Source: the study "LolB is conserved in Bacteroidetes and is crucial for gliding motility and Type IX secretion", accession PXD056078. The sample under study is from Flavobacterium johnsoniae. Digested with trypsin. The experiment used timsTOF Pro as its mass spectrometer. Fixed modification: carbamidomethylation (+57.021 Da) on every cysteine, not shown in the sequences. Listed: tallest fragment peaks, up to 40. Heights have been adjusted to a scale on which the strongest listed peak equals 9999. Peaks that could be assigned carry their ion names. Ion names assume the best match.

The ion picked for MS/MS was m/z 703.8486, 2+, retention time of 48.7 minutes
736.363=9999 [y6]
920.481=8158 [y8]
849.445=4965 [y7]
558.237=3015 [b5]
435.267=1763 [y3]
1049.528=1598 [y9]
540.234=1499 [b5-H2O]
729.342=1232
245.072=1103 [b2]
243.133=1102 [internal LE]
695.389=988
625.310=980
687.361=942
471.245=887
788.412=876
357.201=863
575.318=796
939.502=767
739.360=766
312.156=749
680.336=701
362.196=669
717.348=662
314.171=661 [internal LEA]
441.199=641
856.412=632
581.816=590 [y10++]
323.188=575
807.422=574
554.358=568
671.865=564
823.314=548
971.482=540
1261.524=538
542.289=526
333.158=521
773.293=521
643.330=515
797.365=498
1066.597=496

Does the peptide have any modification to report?
The answer is no.

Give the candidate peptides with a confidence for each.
{"EDLEALGEDIFR": "99%"}

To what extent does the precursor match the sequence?
We calculate m/z 703.8435, so the error is +7.2 ppm.

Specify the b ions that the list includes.
b2 and b5.

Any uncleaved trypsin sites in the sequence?
No site was missed.